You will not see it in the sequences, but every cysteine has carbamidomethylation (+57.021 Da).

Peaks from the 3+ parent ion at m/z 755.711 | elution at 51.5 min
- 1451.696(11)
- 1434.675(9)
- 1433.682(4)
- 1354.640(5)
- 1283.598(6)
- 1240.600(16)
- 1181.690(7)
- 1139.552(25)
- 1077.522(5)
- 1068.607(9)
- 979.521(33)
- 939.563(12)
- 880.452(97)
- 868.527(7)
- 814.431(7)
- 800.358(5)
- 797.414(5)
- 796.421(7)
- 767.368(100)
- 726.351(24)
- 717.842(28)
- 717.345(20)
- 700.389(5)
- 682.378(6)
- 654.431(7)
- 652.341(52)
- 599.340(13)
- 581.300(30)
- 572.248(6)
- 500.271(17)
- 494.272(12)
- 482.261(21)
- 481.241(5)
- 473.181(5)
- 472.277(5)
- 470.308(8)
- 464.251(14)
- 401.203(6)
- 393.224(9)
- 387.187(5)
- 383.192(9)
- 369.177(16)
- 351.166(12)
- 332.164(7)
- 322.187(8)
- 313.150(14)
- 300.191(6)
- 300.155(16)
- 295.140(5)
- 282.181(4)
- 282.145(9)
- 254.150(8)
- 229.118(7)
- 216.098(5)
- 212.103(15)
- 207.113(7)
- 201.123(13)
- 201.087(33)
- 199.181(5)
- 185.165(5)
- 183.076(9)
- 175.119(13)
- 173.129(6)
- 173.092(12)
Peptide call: EAVSLVTNPNTCVIDASTAFR (prob. 99%)
Mods: only the fixed ones
Molecular formula: C96H157N27O34S
Monoisotopic mass: 2264.1107 Da
Intensity explained: 84%
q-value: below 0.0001
Taxon: Cupriavidus necator
Marked peaks: 173.092 a2, 173.129 internal SL-CO, 175.119 y1, 183.076 b2-H2O, 201.087 b2, 201.123 internal SL, 212.103 internal NP, 216.098 internal TN, 229.118 internal ID, 282.145 b3-H2O, 282.181 internal VSL-H2O, 295.140 internal TNP-H2O, 300.155 b3, 300.191 internal VSL, 313.150 internal TNP, 322.187 y2, 369.177 b4-H2O, 387.187 b4, 393.224 y3, 472.277 a5, 473.181 internal PNTC, 482.261 b5-H2O, 494.272 y4, 500.271 b5, 572.248 internal PNTCV, 581.300 y5, 599.340 b6, 652.341 y6, 682.378 b7-H2O, 700.389 b7, 717.345 y13-H2O++, 717.842 y13-NH3++, 726.351 y13++, 767.368 y7, 796.421 b8-H2O, 814.431 b8, 880.452 y8, 979.521 y9, 1139.552 y10, 1240.600 y11, 1354.640 y12, 1433.682 y13-H2O, 1434.675 y13-NH3, 1451.696 y13

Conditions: Source species: Cupriavidus necator H16. Sample conditions: strain: H16 (DSM 428); genome: GCA_000009285.2; material: whole cells; setting: chemostat steady state; medium: minimal medium, ammonium limitation (fructose carbon source); dilution rate: 0.20 per hour. Proteolytic enzyme: trypsin. Precursors were fragmented using HCD; instrument: Q Exactive HF.